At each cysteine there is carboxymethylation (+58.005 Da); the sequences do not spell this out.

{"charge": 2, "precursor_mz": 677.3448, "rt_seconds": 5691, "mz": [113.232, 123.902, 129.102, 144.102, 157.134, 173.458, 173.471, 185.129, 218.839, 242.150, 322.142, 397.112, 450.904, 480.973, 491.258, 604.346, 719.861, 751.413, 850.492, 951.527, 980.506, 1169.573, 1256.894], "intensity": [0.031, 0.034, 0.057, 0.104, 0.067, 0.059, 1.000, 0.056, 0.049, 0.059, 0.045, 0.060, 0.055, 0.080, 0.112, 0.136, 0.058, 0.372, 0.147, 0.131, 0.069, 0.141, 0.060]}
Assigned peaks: 491.258 is y_5; 604.346 is y_6; 751.413 is y_7; 850.492 is y_8; 951.527 is y_9; 1169.573 is y_11; 185.129 is b_2; 242.150 is b_3; 157.134 is a_2
Proposed peptides:
#1 LAGCTVFITGASR, confident
Mods: only the fixed ones | Calculated mass: 1352.6758 Da | Mass error: -0.6 ppm | Cleavages seen: 7 of 12 | Protein match: Hydroxysteroid dehydrogenase-like protein 2 (HSDL2, Q6YN16) | Location: 8-20 | Taxon: Homo sapiens

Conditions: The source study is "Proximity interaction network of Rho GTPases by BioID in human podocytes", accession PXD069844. Sample from Homo sapiens. The sample: material: immortalized podocytes, streptavidin pulldown. The protease used was trypsin. Acquisition was done on Orbitrap Fusion.